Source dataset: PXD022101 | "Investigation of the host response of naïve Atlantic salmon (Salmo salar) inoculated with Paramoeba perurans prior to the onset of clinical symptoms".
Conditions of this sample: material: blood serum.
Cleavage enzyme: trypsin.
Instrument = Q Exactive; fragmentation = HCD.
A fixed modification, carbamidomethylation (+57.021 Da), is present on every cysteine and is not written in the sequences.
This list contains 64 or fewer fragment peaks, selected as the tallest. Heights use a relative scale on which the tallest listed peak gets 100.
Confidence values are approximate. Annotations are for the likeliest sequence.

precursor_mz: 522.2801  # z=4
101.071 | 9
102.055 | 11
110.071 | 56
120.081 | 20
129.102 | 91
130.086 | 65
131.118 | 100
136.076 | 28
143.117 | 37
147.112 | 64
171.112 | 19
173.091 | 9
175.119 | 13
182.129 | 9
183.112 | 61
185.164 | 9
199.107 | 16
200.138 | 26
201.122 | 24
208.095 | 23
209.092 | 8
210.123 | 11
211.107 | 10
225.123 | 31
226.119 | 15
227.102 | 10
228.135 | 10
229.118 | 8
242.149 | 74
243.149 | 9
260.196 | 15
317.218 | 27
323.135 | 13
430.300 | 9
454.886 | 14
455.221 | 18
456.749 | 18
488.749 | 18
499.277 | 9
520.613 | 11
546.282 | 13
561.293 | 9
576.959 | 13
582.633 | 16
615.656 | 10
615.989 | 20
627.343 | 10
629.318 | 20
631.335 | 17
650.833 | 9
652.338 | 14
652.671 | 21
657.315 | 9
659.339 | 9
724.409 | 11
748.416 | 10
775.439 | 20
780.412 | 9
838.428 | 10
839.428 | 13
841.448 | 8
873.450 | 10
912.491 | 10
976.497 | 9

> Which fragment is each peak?
147.112,y_1 +K
260.196,y_2 +L
317.218,y_3 +G
430.300,y_4 +L
724.409,y_6 +M(+15.99)F
839.428,y_7 +D
976.497,y_8 +H
488.749,y_8 2+
659.339,y_11 2+ +EVL
780.412,y_13 2+ +NK
520.613,y_13 3+
873.450,y_15 2+ +AD
582.633,y_15 3+
615.656,y_16 3+ +V
242.149,b_2 +LQ
129.102,y_1-H2O
130.086,y_1-NH3
912.491,y_8-CH4SO
456.749,y_8-CH4SO 2+
627.343,y_11-CH4SO 2+
650.833,y_11-NH3 2+
748.416,y_13-CH4SO 2+
841.448,y_15-CH4SO 2+
225.123,b_2-NH3
101.071,immonium Q
102.055,immonium E
110.071,immonium H
120.081,immonium F
615.989,y_16 3+ iso1

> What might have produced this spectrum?
LQVADNKEVLHDM(+15.99)FLGLK, almost certain, 99%

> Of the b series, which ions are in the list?
b2.